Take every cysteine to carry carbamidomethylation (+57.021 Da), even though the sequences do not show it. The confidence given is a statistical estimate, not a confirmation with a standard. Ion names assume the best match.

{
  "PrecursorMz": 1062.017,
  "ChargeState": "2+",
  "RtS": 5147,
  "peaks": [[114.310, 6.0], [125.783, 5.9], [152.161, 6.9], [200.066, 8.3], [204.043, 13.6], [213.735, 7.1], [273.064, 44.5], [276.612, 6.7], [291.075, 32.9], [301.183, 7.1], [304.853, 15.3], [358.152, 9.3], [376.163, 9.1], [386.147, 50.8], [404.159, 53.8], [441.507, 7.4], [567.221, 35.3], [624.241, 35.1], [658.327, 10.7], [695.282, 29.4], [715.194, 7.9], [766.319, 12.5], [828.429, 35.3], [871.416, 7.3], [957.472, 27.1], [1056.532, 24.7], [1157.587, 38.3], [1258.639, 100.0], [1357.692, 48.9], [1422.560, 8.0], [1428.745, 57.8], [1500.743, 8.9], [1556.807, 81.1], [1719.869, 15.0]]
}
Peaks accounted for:
mz,ion
658.327,y6+
828.429,y8+ +GI
957.472,y9+ +E
1056.532,y10+ +V
1157.587,y11+ +T
1258.639,y12+ +T
1357.692,y13+ +V
1428.745,y14+ +A
1556.807,y16+ +GA
1719.869,y17+ +Y
204.043,b1+ +[+43.0058]-C
291.075,b2+ +S
404.159,b3+ +L
567.221,b4+ +Y
624.241,b5+ +G
695.282,b6+ +A
766.319,b7+ +A
273.064,b2-H2O+
386.147,b3-H2O+
376.163,a3+
Possible sequences:
1) [+43.0058]-CSLYGAAVTTVEGIGSTHTR: high
Modifications: carbamylation on the N-terminus
Formula: C88H143N27O32S
Share of listed intensity explained: 87%
Organism: Homo sapiens
Neutral mass: 2122.019 Da

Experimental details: Derived from Homo sapiens. Sample details: material: liver tissue; method: LC-MS/MS, Q Exactive HF. Peptides were fragmented with HCD.